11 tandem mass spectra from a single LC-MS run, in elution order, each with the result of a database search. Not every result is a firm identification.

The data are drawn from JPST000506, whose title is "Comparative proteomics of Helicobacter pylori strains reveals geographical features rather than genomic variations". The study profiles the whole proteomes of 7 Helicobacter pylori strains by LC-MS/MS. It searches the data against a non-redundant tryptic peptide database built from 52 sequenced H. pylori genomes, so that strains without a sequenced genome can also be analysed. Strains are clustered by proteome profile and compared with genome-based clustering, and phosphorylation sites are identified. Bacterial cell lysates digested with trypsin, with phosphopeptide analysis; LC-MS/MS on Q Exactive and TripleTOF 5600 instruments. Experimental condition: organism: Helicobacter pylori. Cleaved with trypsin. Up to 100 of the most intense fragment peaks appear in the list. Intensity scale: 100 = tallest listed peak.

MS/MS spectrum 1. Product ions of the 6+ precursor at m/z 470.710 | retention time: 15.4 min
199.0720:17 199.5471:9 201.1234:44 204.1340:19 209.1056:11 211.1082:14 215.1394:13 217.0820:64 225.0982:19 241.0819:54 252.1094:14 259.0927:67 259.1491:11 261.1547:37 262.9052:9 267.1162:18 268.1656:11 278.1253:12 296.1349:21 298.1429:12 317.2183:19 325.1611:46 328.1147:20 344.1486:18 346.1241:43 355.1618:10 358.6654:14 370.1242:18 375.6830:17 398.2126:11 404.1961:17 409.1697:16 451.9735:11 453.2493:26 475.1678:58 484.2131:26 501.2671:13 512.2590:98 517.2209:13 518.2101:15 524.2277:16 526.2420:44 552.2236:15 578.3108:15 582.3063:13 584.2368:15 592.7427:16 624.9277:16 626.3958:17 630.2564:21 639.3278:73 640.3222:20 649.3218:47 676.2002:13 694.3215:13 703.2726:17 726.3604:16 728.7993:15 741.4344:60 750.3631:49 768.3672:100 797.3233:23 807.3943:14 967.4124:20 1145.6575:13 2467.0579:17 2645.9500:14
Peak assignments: a2 201.1234, y2 204.1340, b2-H2O 211.1082, int. HGG 252.1094, y3 261.1547, int. ASH-H2O 278.1253, int. ASH 296.1349, b3-H2O 298.1429, y7^2+ 325.1611, int. SEE-H2O 328.1147, int. SEE 346.1241, y4 398.2126, int. SEEE 475.1678, y6 512.2590, y20^3+ 630.2564, y7 649.3218, b6 703.2726, y16^2+ 728.7993, y17^2+ 797.3233
Possible identities:
1. EVSEEEILASHHSGGTGC(+57.02)C(+57.02)GAHGGHGGK isolated at M+2, probability 0.90
Measured neutral mass: 2818.216 Da (M+2 peak)

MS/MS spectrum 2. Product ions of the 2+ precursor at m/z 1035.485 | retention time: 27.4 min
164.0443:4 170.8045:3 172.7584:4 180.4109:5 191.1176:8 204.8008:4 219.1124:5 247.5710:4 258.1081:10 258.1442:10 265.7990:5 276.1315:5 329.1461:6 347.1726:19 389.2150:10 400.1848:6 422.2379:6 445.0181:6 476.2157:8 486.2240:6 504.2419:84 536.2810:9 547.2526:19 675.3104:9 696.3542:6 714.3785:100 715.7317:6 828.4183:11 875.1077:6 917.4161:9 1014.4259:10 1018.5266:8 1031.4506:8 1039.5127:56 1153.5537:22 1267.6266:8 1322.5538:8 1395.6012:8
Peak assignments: a2 191.1176, b2 219.1124, int. QE 258.1081, y2-NH3 258.1442, int. QEA 329.1461, b3 347.1726, y3 389.2150, b4 476.2157, y4 504.2419, int. PNNPI 536.2810, b5 547.2526, b6 675.3104, y6 714.3785, y7 828.4183, b8 917.4161, b9-NH3 1014.4259, b9 1031.4506, y9 1039.5127, y10 1153.5537, y11 1267.6266
Possible identities:
1. AFQEAQQNNPNNPIN(+0.98)NQK, probability 0.90
2. AFQEAQQNNPNNPINN(+0.98)QK, probability 0.05
The peaks do not settle the modification site.
Measured neutral mass: 2068.955 Da

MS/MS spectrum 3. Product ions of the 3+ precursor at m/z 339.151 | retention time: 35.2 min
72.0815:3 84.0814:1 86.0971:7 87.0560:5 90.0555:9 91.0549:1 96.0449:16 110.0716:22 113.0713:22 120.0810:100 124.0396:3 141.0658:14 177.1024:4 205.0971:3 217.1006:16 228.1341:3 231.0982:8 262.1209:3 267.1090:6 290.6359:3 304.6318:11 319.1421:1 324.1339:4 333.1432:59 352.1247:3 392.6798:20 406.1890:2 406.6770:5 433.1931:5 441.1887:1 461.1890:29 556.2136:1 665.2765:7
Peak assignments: Imm-N 87.0560, y1 90.0555, Imm-H 110.0716, Imm-F 120.0810, int. FG-CO 177.1024, int. FG 205.0971, b4^2+ 231.0982, int. FN 262.1209, b2 267.1090, b5^2+ 304.6318, int. GFN 319.1421, b3 324.1339, b6^2+ 333.1432, b7^2+ 406.6770, a4 433.1931, b4 461.1890, b6 665.2765
Possible identities:
1. HEGHFGFNA, probability 0.99
Measured neutral mass: 1014.431 Da

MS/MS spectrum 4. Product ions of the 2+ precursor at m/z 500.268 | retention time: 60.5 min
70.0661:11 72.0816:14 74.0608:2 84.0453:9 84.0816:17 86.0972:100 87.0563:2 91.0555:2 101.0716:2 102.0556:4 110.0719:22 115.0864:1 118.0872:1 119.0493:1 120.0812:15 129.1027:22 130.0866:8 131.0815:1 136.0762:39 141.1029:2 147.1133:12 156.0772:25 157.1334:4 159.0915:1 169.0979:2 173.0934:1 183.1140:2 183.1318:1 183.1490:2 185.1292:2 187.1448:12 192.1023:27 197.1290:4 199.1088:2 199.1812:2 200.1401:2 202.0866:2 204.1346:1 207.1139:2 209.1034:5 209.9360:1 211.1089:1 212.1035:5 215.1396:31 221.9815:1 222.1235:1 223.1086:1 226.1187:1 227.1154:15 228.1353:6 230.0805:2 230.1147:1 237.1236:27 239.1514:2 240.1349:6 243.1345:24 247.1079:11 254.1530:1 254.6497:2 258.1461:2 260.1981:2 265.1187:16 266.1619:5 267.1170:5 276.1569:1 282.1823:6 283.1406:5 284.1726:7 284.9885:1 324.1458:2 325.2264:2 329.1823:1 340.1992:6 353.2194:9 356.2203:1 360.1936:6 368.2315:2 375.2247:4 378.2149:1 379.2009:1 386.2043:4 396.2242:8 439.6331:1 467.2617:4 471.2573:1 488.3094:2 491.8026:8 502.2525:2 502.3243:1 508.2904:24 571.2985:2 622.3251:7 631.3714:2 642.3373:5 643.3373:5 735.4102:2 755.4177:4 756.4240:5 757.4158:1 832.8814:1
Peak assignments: Imm-P 70.0661, Imm-T 74.0608, Imm-L/I 86.0972, Imm-N 87.0563, Imm-H 110.0719, Imm-Y 136.0762, int. PA-CO 141.1029, y1 156.0772, int. AI-CO 157.1334, int. PA 169.0979, int. AI 185.1292, int. TI-CO 187.1448, int. TI-H2O 197.1290, int. IN-CO 200.1401, y2-H2O 209.1034, int. NP 212.1035, int. TI 215.1396, y2 227.1154, int. IN 228.1353, a2 237.1236, b2-H2O 247.1079, y5^2+ 254.6497, b2 265.1187, int. PAI 282.1823, int. NPA 283.1406, int. TIN 329.1823, y3 340.1992, int. PAIA 353.2194, b3-H2O 360.1936, int. INPA 396.2242, y5 508.2904, b5-H2O 571.2985, y6 622.3251, b6-H2O 642.3373, y7 735.4102, b7-H2O 755.4177
Possible identities:
1. YTINPAIAH, probability 0.99
Measured neutral mass: 998.521 Da

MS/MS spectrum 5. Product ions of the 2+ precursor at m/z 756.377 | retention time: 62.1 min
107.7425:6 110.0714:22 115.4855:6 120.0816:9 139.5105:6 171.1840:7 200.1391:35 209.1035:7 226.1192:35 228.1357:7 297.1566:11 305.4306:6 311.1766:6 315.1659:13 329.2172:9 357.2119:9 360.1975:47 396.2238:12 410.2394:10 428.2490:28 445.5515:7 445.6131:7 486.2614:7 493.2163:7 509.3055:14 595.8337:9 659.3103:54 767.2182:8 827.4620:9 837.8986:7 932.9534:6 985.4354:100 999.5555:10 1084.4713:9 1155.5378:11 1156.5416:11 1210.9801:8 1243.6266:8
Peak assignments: b3-H2O 226.1192, a4 329.2172, b4 357.2119, y3 360.1975, b5-H2O 410.2394, b5 428.2490, y9^2+ 493.2163, b6-H2O 509.3055, y6 659.3103, y9 985.4354, y11 1155.5378, y11 M+1 1156.5416
Possible identities:
1. GSVIAVPNDPSN(+0.98)QGR, probability 0.85
Measured neutral mass: 1510.739 Da

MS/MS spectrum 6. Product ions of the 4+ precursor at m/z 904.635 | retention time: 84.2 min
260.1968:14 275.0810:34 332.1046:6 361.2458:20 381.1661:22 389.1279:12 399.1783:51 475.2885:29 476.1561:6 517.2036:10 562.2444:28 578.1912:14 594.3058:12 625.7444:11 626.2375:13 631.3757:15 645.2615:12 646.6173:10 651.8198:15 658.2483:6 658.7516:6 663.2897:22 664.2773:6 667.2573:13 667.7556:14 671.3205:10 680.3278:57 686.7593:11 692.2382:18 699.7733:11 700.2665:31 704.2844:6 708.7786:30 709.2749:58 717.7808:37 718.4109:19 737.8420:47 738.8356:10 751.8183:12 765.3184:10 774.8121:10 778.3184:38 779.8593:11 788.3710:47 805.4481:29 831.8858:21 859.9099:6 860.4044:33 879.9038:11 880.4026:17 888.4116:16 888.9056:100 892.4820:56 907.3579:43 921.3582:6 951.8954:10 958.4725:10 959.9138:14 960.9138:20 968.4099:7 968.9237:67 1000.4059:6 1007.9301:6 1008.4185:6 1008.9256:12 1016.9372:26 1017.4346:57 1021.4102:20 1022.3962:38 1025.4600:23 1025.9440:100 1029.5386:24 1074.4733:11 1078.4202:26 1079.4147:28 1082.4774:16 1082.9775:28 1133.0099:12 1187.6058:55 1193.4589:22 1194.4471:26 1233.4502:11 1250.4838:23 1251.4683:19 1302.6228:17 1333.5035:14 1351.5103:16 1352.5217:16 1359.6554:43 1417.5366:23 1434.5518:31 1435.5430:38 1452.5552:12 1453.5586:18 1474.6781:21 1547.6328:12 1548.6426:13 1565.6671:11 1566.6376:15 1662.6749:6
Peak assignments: y2 260.1968, int. NCG 275.0810, int. NCGG 332.1046, y3 361.2458, y4 475.2885, int. HYTD 517.2036, b11^2+ 625.7444, b5 664.2773, b12-H2O^2+ 667.2573, b12-NH3^2+ 667.7556, b13-H2O^2+ 717.7808, b14-NH3^2+ 774.8121, y17^2+ 860.4044, y18-H2O^2+ 879.9038, y18-NH3^2+ 880.4026, y18^2+ 888.9056, y20-H2O^2+ 959.9138, y20^2+ 968.9237, y21-H2O^2+ 1016.9372, y21-NH3^2+ 1017.4346, b8 1022.3962, y21^2+ 1025.9440, b9 1079.4147, y22^2+ 1082.4774, y22^2+ M+1 1082.9775, y23^2+ 1133.0099, b10 1193.4589, b11-NH3 1233.4502, b11 1250.4838, b12-H2O 1333.5035, b12 1351.5103, b12 M+1 1352.5217, b13-H2O 1434.5518, b13-NH3 1435.5430, b13 1452.5552, b13 M+1 1453.5586, b14-H2O 1547.6328, b14-NH3 1548.6426, b14 1565.6671, b15-NH3 1662.6749
Possible identities:
1. DFHYTDENGNGTTINCGGSTNSNGTHSSNGTNTLK, probability 0.90
Measured neutral mass: 3614.511 Da

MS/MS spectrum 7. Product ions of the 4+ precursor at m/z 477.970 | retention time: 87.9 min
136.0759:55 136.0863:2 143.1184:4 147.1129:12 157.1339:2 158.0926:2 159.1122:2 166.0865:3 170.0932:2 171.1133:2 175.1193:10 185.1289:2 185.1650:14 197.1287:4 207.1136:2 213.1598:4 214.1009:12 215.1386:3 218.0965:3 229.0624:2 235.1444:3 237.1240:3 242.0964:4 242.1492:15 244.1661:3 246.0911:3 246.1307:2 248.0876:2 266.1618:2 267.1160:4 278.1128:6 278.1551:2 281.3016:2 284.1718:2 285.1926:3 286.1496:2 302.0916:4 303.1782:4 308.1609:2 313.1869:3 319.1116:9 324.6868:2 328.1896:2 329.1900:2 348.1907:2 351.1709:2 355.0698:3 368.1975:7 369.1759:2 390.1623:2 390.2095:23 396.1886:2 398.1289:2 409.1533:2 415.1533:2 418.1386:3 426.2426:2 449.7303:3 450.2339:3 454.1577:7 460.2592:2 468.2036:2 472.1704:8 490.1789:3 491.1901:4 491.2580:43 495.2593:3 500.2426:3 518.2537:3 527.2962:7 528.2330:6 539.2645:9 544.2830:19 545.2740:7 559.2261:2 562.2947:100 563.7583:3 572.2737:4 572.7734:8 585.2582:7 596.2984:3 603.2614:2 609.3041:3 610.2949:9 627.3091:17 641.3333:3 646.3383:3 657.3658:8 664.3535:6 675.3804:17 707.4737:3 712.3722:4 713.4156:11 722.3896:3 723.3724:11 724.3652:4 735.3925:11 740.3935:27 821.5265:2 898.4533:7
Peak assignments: Imm-Y 136.0759, y1 147.1129, y2-H2O 266.1618, y2 284.1718, y7^2+ 368.1975, int. YNM 409.1533, y4 426.2426, y8^2+ 449.7303, y8^2+ M+1 450.2339, b5-H2O 472.1704, b5 490.1789, y5 527.2962, y10-NH3^2+ 563.7583, y10^2+ 572.2737, b6-H2O 585.2582, b6 603.2614, y6-H2O 646.3383, y6 664.3535, y7 735.3925, y8 898.4533
Possible identities:
1. TSN(+0.98)GEIYNMYAHTAAHK, probability 0.90
Measured neutral mass: 1907.851 Da

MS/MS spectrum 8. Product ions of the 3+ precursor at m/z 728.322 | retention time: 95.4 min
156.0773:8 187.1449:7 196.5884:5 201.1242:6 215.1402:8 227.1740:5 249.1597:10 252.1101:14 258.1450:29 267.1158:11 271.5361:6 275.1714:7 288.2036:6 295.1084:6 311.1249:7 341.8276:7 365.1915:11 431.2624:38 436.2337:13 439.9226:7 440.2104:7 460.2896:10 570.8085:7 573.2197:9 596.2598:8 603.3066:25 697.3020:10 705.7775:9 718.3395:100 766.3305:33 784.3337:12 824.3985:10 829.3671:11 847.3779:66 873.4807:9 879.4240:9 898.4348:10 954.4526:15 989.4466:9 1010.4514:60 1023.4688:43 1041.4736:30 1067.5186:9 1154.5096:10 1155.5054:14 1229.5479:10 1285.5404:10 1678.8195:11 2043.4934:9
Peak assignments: int. SL 201.1242, b2 252.1101, y2-NH3 258.1450, y2 275.1714, b3 365.1915, y4 431.2624, b4 436.2337, b8-H2O^2+ 440.2104, b5 596.2598, y6 603.3066, b6 697.3020, y7 718.3395, b7-H2O 766.3305, b7 784.3337, y8-H2O 829.3671, y8 847.3779, b8-H2O 879.4240, b9 954.4526, y9 1010.4514, b10-H2O 1023.4688, b10 1041.4736, b11-H2O 1154.5096, b11-NH3 1155.5054, y12 1285.5404
Possible identities:
1. NHLAC(+57.02)TSLGSMYEDGDGVQK isolated at M+1, probability 0.99
Measured neutral mass: 2181.944 Da (M+1 peak)

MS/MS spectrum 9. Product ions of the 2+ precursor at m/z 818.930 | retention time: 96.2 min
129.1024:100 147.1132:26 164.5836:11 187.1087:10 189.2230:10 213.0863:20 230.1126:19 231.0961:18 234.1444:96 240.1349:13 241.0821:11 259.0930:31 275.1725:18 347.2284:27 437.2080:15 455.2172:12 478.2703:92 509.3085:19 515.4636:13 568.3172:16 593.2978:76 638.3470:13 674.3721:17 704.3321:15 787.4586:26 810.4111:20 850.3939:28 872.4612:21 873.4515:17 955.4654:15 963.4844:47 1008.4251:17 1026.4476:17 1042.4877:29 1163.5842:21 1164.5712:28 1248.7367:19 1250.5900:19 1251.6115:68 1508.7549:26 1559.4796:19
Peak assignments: y1-H2O 129.1024, y1 147.1132, int. TE-H2O 213.0863, int. TE 231.0961, y2 234.1444, y3 347.2284, y4 478.2703, y5 593.2978, b6 674.3721, y6-NH3 704.3321, b7 787.4586, precursor-NH3^2+ 810.4111, y7 850.3939, y8 963.4844, y13 1508.7549
Possible identities:
1. KTETTLIEQN(+0.98)MLSK, probability 0.98
Measured neutral mass: 1635.845 Da

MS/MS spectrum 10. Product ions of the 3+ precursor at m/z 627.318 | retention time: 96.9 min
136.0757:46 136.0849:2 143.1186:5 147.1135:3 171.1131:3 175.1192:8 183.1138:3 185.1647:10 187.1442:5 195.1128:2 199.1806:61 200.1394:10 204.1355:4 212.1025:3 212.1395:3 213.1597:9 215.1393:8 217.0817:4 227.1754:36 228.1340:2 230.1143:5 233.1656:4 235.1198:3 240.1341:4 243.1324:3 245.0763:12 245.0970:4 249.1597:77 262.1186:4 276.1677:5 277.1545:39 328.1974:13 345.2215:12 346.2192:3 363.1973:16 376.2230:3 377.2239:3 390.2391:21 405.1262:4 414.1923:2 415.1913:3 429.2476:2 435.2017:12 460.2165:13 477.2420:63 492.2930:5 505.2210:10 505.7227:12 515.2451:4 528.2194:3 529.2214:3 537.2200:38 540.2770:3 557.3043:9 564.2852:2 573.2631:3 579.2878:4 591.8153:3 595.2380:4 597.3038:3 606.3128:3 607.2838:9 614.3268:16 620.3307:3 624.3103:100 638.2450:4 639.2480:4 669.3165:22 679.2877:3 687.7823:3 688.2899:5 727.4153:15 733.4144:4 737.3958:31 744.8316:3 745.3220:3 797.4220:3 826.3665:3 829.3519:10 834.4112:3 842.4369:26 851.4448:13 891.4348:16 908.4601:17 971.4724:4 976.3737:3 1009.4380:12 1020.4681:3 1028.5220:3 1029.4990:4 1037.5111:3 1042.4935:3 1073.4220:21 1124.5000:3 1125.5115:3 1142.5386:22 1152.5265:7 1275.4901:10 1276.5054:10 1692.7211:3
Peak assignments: y1 175.1192, b2-NH3 183.1138, b2 200.1394, y2 276.1677, b3 328.1974, y3 363.1973, int. QTQG 415.1913, b4 429.2476, y4-NH3 460.2165, y4 477.2420, b5-NH3 540.2770, b5 557.3043, b6-NH3 597.3038, y5-NH3 607.2838, b6 614.3268, y5 624.3103, b7 727.4153, y6 737.3958, y7-NH3 834.4112, b8 842.4369, y7 851.4448, y8-NH3 891.4348, y8 908.4601, b9 971.4724, y9-NH3 1020.4681, y9 1037.5111, b11-NH3 1125.5115, b11 1142.5386, y10 1152.5265
Possible identities:
1. KAQTQGLDEGNLFNSTR isolated at M+1, probability 0.99
Measured neutral mass: 1878.932 Da (M+1 peak)

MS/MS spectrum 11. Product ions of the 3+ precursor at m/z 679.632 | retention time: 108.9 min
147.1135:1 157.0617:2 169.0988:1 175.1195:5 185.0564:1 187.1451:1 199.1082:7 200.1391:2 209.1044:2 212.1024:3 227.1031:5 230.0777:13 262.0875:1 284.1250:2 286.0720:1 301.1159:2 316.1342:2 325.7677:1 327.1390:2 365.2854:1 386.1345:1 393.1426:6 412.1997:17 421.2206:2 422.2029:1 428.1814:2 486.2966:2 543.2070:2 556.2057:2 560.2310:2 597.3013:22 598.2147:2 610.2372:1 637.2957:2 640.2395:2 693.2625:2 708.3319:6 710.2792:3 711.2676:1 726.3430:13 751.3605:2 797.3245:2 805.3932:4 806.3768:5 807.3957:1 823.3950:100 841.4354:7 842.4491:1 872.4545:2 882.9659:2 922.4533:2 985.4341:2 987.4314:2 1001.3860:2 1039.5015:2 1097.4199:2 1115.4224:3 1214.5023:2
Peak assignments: y1 175.1195, int. PE-CO 199.1082, int. PE 227.1031, b2 230.0777, int. PEG 284.1250, int. ADN 301.1159, b3 393.1426, y7^2+ 412.1997, y3-H2O 421.2206, y3-NH3 422.2029, int. YYT 428.1814, b4 556.2057, y5 597.3013, y6-H2O 708.3319, b6-H2O 710.2792, b6-NH3 711.2676, y6 726.3430, y7-H2O 805.3932, y7-NH3 806.3768, y7 823.3950, b9 1001.3860, b10-H2O 1097.4199, b10 1115.4224, b11 1214.5023
Possible identities:
1. N(+0.98)NYYTASADNVPEGTTYR, probability 0.70
2. NN(+0.98)YYTASADNVPEGTTYR, probability 0.30
The peaks do not settle the modification site.
Measured neutral mass: 2035.874 Da